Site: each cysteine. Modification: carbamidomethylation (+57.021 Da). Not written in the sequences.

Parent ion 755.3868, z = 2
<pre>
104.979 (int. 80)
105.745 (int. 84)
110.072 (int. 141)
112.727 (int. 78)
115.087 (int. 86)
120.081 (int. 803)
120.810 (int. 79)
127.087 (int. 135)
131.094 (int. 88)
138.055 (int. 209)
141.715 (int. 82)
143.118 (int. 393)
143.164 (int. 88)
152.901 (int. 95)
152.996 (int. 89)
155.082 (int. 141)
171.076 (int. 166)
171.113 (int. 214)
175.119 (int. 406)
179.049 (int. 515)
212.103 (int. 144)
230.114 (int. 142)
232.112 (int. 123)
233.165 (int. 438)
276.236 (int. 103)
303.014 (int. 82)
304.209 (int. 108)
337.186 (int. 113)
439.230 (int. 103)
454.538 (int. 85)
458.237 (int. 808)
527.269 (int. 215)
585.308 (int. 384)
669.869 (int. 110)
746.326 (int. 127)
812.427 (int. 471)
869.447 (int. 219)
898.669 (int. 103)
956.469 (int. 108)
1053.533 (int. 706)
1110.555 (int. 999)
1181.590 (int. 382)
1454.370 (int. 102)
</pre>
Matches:
  AVGTAGPSGPSGLPGER [very strong]
Error: +0.5 ppm
Explained intensity: 54%
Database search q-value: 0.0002
From protein: Collagen alpha-2(I) chain (COL1A2, P08123)
Measured neutral mass: 1508.759 Da
Peptide ends: one end was not made by the enzyme
Order not shown by the fragments: A1-V2, G3-T4, P7-S8, P10-L13, P14-E16
Fragment matches: 127.087 GP-CO internal, 143.118 a2, 155.082 GP internal, 171.113 b2, 175.119 y1, 212.103 GTA-H2O internal, 230.114 GTA internal, 439.230 b6-H2O, 458.237 y4, 527.269 y11++, 812.427 y8, 869.447 y9, 1053.533 y11, 1110.555 y12, 1181.590 y13

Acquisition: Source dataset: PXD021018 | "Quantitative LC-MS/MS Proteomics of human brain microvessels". The biological material was derived from Homo sapiens. Conditions of this sample: material: brain microvessels; extract: tryptic peptides (FASP). Protease: trypsin. MS instrument: Q Exactive HF | fragmentation: HCD.